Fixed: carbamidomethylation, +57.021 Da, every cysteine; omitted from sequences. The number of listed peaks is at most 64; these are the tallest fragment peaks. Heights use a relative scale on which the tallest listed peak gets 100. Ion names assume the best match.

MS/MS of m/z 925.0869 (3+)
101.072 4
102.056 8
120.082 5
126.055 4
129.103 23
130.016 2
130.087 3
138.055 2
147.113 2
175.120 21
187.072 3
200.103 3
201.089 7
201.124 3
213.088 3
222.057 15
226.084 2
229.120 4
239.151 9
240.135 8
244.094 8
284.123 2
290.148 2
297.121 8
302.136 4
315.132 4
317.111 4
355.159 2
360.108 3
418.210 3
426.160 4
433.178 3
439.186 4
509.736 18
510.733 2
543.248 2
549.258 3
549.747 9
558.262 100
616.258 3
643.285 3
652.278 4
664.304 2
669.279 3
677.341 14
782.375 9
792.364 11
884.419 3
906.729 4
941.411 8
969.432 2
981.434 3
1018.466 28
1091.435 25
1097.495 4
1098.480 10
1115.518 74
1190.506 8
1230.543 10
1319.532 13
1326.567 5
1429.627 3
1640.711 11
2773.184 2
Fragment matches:
a_1: 101.072
imm. E: 102.056
y_1: 175.120
internal DA: 187.072
internal AQ: 200.103
internal LS: 201.124
internal DP: 213.088
internal DL: 229.120
b_2-18: 239.151
b_2-17: 240.135
internal QD: 244.094
y_2: 290.148
internal GQE-18: 297.121
internal GQE: 315.132
internal SND: 317.111
b_3-17: 355.159
y_3: 418.210
internal DPPE: 439.186
y_8(2+): 509.736
y_9-18(2+): 549.258
b_10-17(2+): 549.747
b_10(2+): 558.262
b_6-17: 669.279
y_5: 677.341
b_7-17: 782.375
y_6: 792.364
y_8: 1018.466
b_10-18: 1097.495
b_10-17: 1098.480
b_10: 1115.518
y_10: 1230.543
b_12-17: 1326.567
y_12: 1429.627
b_15-17: 1640.711
Suggested sequence: QKDGQELSNDLDAQDPPEDMKQDR at M+1
Chance of being right: 85%
Competing matches: n/a
PTMs: none
Calculated mass: 2771.2304 Da
Protein: Shiftless antiviral inhibitor of ribosomal frameshifting protein (SHFL, Q9NUL5)
Location: 52-75
Order not shown by the fragments: Q1-D10, L11-D12, A13-Q14, D15-P16, P17-E18, M20-K21

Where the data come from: Derived from Homo sapiens. Conditions of this sample: material: kidney tissue; method: LC-MS/MS, Q Exactive HF. The protease here was trypsin. Fragmented by HCD.